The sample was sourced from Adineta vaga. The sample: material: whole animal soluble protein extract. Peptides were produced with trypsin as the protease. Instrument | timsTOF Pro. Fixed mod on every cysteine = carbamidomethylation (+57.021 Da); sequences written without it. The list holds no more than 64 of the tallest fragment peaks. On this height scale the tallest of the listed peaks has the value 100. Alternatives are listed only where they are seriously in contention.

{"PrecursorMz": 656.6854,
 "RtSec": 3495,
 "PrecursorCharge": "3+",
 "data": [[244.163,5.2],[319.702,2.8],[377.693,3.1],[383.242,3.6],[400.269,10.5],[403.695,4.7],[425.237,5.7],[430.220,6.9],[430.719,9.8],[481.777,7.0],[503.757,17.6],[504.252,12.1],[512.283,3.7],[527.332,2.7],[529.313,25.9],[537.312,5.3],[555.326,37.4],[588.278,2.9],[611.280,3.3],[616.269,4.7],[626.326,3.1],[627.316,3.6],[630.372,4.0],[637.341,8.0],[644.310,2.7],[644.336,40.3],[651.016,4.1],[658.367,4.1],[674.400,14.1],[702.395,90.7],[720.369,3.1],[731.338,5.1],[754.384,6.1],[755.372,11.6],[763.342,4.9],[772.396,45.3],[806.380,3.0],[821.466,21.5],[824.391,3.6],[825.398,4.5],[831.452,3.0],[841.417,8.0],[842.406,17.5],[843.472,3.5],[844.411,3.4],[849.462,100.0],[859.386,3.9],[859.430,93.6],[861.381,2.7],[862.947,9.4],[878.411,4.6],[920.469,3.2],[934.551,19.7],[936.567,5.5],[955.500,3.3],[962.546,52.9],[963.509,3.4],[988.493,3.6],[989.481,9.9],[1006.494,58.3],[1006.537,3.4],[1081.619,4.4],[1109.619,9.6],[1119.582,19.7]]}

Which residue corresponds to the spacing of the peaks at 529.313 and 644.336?
The spacing of 115.023 matches aspartate (D), whose residue mass is 115.027.

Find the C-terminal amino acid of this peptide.
K (lysine).

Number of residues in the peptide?
The peptide is 16 residues long.

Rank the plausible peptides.
- RPLSTFFLFSQDERPK, probability 99%

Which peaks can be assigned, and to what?
849.462 [b7] | 859.430 [y7] | 702.395 [b6] | 1006.494 [y8] | 962.546 [b8] | 772.396 [y6] | 644.336 [y5] | 555.326 [b5] | 529.313 [y4] | 821.466 [a7] | 934.551 [a8] | 1119.582 [y9] | 503.757 [y8^2] | 842.406 [y7-NH3] | 674.400 [a6] | 755.372 [y6-NH3] | 400.269 [y3] | 989.481 [y8-NH3] | 1109.619 [b9] | 862.947 [b14^2] | 841.417 [y7-H2O] | 481.777 [b8^2] | 430.220 [y7^2] | 754.384 [y6-H2O] | 425.237 [b7^2] | 537.312 [b5-H2O] | 244.163 [y2] | 1081.619 [a9] | 651.016 [prec-NH3^3] | 512.283 [y4-NH3] | 383.242 [y3-NH3] | 627.316 [y5-NH3] | 988.493 [y8-H2O] | 377.693 [y6-H2O^2] | 626.326 [y5-H2O] | 720.369 [b12^2] | 831.452 [b7-H2O] | 527.332 [a5]